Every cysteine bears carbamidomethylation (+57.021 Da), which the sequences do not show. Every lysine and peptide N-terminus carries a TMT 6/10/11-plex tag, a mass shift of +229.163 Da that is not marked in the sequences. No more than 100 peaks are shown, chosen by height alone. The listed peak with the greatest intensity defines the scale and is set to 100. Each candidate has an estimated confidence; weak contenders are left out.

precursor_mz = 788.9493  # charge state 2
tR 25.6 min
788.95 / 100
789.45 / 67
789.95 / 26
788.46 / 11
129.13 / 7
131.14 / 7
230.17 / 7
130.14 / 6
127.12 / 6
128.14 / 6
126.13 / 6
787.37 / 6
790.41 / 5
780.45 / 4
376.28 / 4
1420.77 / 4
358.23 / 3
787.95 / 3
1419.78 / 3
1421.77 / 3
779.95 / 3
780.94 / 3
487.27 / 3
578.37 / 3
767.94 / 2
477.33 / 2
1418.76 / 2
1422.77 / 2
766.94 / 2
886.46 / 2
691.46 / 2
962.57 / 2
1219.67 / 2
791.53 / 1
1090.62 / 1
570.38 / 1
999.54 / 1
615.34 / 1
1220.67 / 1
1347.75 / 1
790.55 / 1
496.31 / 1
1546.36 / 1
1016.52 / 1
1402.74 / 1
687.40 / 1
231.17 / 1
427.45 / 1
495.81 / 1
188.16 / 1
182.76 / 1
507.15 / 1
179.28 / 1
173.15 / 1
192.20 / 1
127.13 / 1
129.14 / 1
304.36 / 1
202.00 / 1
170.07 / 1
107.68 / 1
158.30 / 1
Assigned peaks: 788.95 (precursor++), 789.45 (precursor++ iso1), 789.95 (precursor++ iso2), 129.13 (reporter ion), 131.14 (reporter ion), 230.17 (whole tag), 130.14 (reporter ion), 127.12 (reporter ion), 128.14 (reporter ion), 126.13 (reporter ion), 780.45 (precursor-NH3++), 376.28 (y1), 358.23 (b1), 779.95 (precursor-H2O++), 780.94 (precursor-NH3++ iso1), 487.27 (b2), 578.37 (y3), 477.33 (y2), 886.46 (b6), 691.46 (y4), 962.57 (y7), 1219.67 (y9), 1090.62 (y8), 999.54 (b7), 615.34 (b3), 1220.67 (y9 iso1), 231.17 (whole tag iso1), 127.13 (reporter ion), 129.14 (reporter ion)
Hits:
  QEQGDVLTTK (0.99)
Mods: only the fixed ones
Calculated monoisotopic mass: 1575.8874 Da
Error: -2.1 ppm
Matched intensity: 82%
Cleavages seen: 7 of 9
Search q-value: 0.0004
Observed mass: 1575.884 Da

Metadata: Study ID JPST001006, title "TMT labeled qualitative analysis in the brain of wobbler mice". The sample analysed here came from Mus musculus. The sample: material: brain; tmt mix: wobbler and wild type; fraction: 5. Digestion of the proteins employed trypsin. Analysis was carried out on Q Exactive.